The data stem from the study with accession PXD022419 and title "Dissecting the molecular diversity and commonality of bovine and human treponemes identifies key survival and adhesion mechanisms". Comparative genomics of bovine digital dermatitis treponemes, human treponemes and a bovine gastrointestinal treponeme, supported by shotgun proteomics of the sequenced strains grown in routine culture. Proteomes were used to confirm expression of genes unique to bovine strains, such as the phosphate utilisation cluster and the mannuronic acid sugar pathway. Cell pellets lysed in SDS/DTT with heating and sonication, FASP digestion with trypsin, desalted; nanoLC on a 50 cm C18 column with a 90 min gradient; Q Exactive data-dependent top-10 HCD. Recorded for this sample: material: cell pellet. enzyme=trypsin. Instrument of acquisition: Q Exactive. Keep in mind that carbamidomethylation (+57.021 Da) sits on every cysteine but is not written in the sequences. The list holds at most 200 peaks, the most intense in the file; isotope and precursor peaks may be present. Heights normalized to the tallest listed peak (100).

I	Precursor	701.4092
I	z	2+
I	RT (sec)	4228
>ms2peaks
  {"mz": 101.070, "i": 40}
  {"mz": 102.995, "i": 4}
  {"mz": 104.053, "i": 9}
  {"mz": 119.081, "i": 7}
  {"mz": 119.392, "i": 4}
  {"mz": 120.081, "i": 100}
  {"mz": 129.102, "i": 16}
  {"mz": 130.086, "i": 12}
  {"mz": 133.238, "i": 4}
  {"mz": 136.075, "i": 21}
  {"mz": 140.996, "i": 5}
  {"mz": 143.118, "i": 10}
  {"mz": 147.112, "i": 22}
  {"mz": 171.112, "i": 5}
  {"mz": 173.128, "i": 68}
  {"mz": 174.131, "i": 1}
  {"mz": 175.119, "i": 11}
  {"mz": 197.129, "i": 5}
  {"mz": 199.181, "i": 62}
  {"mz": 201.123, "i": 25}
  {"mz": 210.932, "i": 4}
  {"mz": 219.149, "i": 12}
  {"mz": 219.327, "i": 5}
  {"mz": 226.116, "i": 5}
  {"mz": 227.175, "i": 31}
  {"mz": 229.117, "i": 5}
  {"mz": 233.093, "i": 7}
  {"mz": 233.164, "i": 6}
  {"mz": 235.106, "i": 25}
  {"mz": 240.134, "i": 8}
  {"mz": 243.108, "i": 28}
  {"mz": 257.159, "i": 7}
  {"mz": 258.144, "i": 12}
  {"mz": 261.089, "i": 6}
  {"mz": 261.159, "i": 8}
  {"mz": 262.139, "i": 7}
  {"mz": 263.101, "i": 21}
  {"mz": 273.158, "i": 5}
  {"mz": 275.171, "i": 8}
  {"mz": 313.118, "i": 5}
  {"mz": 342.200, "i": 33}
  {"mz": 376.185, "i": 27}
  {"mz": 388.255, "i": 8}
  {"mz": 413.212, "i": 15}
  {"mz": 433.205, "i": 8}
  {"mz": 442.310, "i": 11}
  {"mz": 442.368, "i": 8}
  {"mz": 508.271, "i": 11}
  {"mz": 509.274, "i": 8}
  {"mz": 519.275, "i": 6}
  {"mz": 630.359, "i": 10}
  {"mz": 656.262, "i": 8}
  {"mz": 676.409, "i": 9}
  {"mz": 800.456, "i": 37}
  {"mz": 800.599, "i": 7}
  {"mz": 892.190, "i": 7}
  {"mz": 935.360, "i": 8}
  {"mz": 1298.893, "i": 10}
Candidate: LLDFLGINQIQK 99%
Monoisotopic mass: 1400.8028 Da
Mass error: +0.8 ppm
Backbone bonds with an ion: 7 of 11
Measured neutral mass: 1400.804 Da
Order not fixed by the main ion series: F4-L5, G6-I7, N8-Q9
Assignments: 147.112 y1, 275.171 y2, 388.255 y3, 630.359 y5, 800.456 y7, 227.175 b2, 342.200 b3, 129.102 y1-H2O, 130.086 y1-NH3, 257.159 y2-H2O, 258.144 y2-NH3, 199.181 a2, 376.185 int. LDF, 413.212 int. GINQ, 433.205 int. DFLG, 101.070 immonium Q, 120.081 immonium F